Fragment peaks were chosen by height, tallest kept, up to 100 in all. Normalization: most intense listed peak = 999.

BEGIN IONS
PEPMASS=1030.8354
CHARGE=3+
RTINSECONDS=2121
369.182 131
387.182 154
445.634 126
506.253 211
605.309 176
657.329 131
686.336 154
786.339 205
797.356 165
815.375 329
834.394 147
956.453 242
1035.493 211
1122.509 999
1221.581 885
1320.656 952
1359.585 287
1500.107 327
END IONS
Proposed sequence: AESVVEAEPETTDIEAVVVSDVSEVTEEK, 90%
Formula: C130H212N30O56; Monoisotopic mass: 3089.4663 Da; Precursor error: +5.8 ppm; Explained intensity: 75%; Cleavages seen: 9 of 28; Residues whose order the peaks leave open: A1-V4, V5-A7, P9-V17, D21-E24, T26-K29
Fragment annotation: b4-H2O (369.182) | b4 (387.182) | y4 (506.253) | y5 (605.309) | b7 (686.336) | b8-H2O (797.356) | b8 (815.375) | y9 (1035.493) | y10 (1122.509) | y11 (1221.581) | y12 (1320.656)

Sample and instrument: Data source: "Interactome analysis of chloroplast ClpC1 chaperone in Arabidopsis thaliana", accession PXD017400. The biological material was derived from Arabidopsis thaliana. Experimental condition: material: rosette leaf, StrepTactin affinity eluate. Enzyme used for proteolysis: trypsin. The data come from Q Exactive.